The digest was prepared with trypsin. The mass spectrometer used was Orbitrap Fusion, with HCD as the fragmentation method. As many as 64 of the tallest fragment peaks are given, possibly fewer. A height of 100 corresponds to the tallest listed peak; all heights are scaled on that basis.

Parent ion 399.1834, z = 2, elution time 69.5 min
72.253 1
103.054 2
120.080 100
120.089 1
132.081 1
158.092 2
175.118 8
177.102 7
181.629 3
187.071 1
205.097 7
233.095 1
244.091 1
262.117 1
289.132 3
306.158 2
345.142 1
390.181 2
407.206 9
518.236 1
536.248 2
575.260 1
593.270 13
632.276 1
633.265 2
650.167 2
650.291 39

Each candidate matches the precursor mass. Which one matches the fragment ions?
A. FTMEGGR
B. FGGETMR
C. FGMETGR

Option: B; peptide: FGGETMR. Matched ions (b and y): 2 for A, 8 for B and 4 for C.

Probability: 99%
Peak annotations: immonium F = 120.080; y1-NH3 = 158.092; y1 = 175.118; a2 = 177.102; int(GE) = 187.071; b2 = 205.097; int(TM) = 233.095; int(GGE) = 244.091; b3 = 262.117; y2-NH3 = 289.132; y2 = 306.158; int(GGET) = 345.142; precursor-H2O(2+) = 390.181; y3 = 407.206; y4-H2O = 518.236; y4 = 536.248; y5-H2O = 575.260; y5 = 593.270; y6-H2O = 632.276; y6-NH3 = 633.265; y6 = 650.291